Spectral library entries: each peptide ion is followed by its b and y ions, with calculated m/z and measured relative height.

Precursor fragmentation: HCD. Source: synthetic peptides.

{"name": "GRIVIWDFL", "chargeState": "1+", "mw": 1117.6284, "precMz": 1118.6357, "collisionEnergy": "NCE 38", "data": [[214.130,38,"b(2)"],[279.170,10,"y(2)"],[327.214,13,"b(3)"],[426.282,19,"b(4)"],[539.366,15,"b(5)"],[725.446,7,"b(6)"],[840.473,100,"b(7)"],[987.541,4,"b(8)"]]}

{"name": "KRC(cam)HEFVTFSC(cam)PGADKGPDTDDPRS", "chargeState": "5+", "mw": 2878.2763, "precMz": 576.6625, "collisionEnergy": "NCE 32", "data": [[106.050,1,"y(1)"],[262.151,1,"y(2)"],[285.203,1,"b(2)"],[295.132,1,"y(5)++"],[353.512,1,"b(8)+++"],[356.171,1,"b(5)++"],[359.204,100,"y(3)"],[429.706,4,"b(6)++"],[431.545,2,"b(10)+++"],[474.231,2,"y(4)"],[476.551,11,"y(14)+++"],[479.240,10,"b(7)++"],[529.764,22,"b(8)++"],[582.293,2,"b(4)"],[601.768,1,"y(11)++"],[603.298,19,"b(9)++"],[637.286,2,"y(12)++"],[646.814,18,"b(10)++"],[665.797,6,"y(13)++"],[690.305,2,"y(6)"],[711.336,2,"b(5)"],[714.323,22,"y(14)++"],[726.829,5,"b(11)++"],[805.332,1,"y(7)"],[839.385,1,"b(14)++"],[858.404,1,"b(6)"],[902.385,2,"y(8)"],[957.472,2,"b(7)"],[959.406,5,"y(9)"],[1058.520,1,"b(8)"],[1087.501,1,"y(10)"]]}

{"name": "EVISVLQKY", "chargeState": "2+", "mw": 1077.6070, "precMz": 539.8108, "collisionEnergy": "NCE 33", "data": [[182.081,33,"y(1)"],[229.118,89,"b(2)"],[276.163,1,"y(4)++"],[310.176,100,"y(2)"],[325.697,2,"y(5)++"],[342.202,8,"b(3)"],[369.213,3,"y(6)++"],[425.755,6,"y(7)++"],[429.234,6,"b(4)"],[438.235,27,"y(3)"],[528.303,2,"b(5)"],[551.319,47,"y(4)"],[641.387,1,"b(6)"],[650.387,23,"y(5)"],[737.419,69,"y(6)"],[850.503,38,"y(7)"],[897.540,2,"b(8)"],[949.572,1,"y(8)"]]}

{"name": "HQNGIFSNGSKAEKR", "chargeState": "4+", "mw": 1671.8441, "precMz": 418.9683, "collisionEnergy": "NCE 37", "data": [[175.119,53,"y(1)"],[190.587,11,"b(3)++"],[266.125,27,"b(2)"],[303.214,57,"y(2)"],[359.714,11,"y(6)++"],[380.168,18,"b(3)"],[388.225,20,"y(7)++"],[432.257,12,"y(3)"],[437.189,100,"b(4)"],[445.246,23,"y(8)++"],[488.762,41,"y(9)++"],[503.294,64,"y(4)"],[550.273,29,"b(5)"],[562.296,23,"y(10)++"],[631.389,29,"y(5)"],[718.421,14,"y(6)"],[775.442,27,"y(7)"],[889.485,19,"y(8)"]]}

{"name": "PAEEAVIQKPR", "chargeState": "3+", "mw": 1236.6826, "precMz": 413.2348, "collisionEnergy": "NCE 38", "data": [[169.097,36,"b(2)"],[175.119,100,"y(1)"],[272.172,68,"y(2)"],[298.140,29,"b(3)"],[400.267,29,"y(3)"],[427.182,22,"b(4)"],[498.219,36,"b(5)"],[528.325,75,"y(4)"],[641.409,59,"y(5)"],[811.515,25,"y(7)"],[940.557,13,"y(8)"]]}

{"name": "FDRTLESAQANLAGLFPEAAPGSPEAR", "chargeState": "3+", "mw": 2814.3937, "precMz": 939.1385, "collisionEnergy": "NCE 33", "data": [[175.119,18,"y(1)"],[246.156,9,"y(2)"],[357.182,6,"y(7)++"],[472.251,5,"y(4)"],[524.757,9,"b(9)++"],[541.267,12,"y(11)++"],[559.283,4,"y(5)"],[560.275,8,"b(10)++"],[614.801,8,"y(12)++"],[616.305,7,"y(6)"],[617.297,10,"b(11)++"],[673.839,14,"b(12)++"],[709.357,3,"b(13)++"],[713.358,68,"y(7)"],[737.868,6,"b(14)++"],[762.378,9,"b(6)"],[784.395,16,"y(8)"],[849.410,5,"b(7)"],[855.432,23,"y(9)"],[920.447,8,"b(8)"],[984.474,6,"y(10)"],[1048.506,9,"b(9)"],[1081.527,100,"y(11)"],[1228.596,21,"y(12)"],[1233.586,11,"b(11)"],[1398.701,9,"y(14)"],[1469.738,5,"y(15)"],[1474.729,7,"b(14)"],[1587.812,5,"b(15)"],[1734.881,5,"b(16)"]]}

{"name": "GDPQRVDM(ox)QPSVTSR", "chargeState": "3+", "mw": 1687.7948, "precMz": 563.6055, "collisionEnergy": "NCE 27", "data": [[173.056,16,"b(2)"],[175.119,2,"y(1)"],[231.637,1,"y(4)++"],[262.151,2,"y(2)"],[270.108,1,"b(3)"],[275.153,1,"y(5)++"],[323.680,39,"y(6)++"],[327.172,1,"b(6)++"],[363.199,11,"y(3)"],[384.685,1,"b(7)++"],[387.709,1,"y(7)++"],[398.167,1,"b(4)"],[458.203,10,"b(8)++"],[461.227,3,"y(8)++"],[462.267,11,"y(4)"],[518.740,1,"y(9)++"],[522.232,18,"b(9)++"],[549.299,20,"y(5)"],[554.268,5,"b(5)"],[568.274,1,"y(10)++"],[570.759,3,"b(10)++"],[614.275,1,"b(11)++"],[646.352,100,"y(6)"],[653.337,5,"b(6)"],[663.809,1,"b(12)++"],[710.354,9,"y(12)++"],[758.880,61,"y(13)++"],[768.363,6,"b(7)"],[774.410,6,"y(7)"],[915.399,7,"b(8)"],[921.446,2,"y(8)"],[1036.473,1,"y(9)"],[1043.458,10,"b(9)"]]}